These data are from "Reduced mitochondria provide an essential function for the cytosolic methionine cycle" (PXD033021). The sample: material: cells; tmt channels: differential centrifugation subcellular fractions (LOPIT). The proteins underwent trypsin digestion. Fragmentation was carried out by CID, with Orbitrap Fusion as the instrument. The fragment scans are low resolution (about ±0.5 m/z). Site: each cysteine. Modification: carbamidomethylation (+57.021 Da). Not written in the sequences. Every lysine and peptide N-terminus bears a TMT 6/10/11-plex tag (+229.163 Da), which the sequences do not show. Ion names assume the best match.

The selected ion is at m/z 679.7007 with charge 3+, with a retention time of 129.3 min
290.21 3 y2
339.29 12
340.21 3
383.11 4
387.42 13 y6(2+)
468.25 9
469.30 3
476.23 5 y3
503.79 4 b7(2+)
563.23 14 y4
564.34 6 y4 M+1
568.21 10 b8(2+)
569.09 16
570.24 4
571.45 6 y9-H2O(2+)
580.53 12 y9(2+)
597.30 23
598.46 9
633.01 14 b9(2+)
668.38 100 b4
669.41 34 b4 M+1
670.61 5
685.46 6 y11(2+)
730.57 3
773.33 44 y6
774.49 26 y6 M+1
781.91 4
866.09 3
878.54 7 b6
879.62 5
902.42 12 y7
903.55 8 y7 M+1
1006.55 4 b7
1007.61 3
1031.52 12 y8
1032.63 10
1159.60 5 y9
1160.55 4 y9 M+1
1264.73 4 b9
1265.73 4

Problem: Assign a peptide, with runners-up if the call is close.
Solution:
1) EPLVPLQEEPISWDR, 99%

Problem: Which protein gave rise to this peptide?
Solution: Flavodoxin-like domain-containing protein (PAPYR_5731, A0ABQ8UH26), residues 78 to 92.

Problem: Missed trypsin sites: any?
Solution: It has none.

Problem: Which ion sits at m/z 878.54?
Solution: Ion b6 is the peak at m/z 878.54: the first 6 residues (EPLVPL), charge 1+.

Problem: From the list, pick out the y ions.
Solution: y2, y3, y4, y6, y7, y8, y9 and y11.